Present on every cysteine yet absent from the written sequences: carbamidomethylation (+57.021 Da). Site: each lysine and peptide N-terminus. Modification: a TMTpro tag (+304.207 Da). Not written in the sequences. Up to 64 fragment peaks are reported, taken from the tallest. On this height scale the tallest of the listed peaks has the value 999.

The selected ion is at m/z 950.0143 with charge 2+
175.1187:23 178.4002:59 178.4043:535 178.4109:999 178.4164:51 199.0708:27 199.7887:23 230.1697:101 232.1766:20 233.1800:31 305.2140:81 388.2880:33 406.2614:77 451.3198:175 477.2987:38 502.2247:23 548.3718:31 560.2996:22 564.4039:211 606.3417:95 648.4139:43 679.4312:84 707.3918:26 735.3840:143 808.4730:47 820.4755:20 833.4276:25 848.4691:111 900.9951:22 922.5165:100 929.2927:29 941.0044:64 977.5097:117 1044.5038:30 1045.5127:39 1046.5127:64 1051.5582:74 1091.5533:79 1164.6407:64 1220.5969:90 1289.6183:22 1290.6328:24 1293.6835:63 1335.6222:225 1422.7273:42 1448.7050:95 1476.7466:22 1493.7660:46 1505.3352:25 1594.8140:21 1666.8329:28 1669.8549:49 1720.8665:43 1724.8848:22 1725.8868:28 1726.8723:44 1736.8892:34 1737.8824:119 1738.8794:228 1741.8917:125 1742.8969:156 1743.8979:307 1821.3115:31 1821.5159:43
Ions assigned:
305.21: whole tag
406.26: b1+
451.32: y1+
477.30: b2+
564.40: y2+
606.34: b3+
679.43: y3+
707.39: a4+
735.38: b4+
808.47: y4+
820.48: a5+
848.47: b5+
922.52: y5+
941.00: prec-H2O++
977.51: b6+
1051.56: y6+
1091.55: b7+
1164.64: y7+
1220.60: b8+
1293.68: y8+
1335.62: b9+
1422.73: y9+
1448.71: b10+
1476.75: y10-NH3+
1493.77: y10+
Top candidate: TAEELENEDLK (confidence 0.99)
Modified residues: only the fixed ones | Calculated mass: 1898.0130 Da | Explained intensity: 38% | Cleavages seen: 10 of 10 | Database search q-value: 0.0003 | Organism: Homo sapiens

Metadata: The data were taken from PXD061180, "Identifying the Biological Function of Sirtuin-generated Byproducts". The sample material stems from Homo sapiens. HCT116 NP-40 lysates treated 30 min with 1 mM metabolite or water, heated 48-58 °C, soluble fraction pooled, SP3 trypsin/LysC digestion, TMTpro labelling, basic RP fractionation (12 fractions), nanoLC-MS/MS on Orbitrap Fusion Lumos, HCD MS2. Sample conditions: strain: HCT116; material: cell lysate; extract: soluble fraction after 48-58 °C heat gradient; multiplexed treatments: water control, O-acetyl-ADP-ribose, ADP-ribose, nicotinamide, NAD, AMP (1 mM each). The proteins underwent trypsin digestion. Instrument = Orbitrap Fusion Lumos; fragmentation = HCD.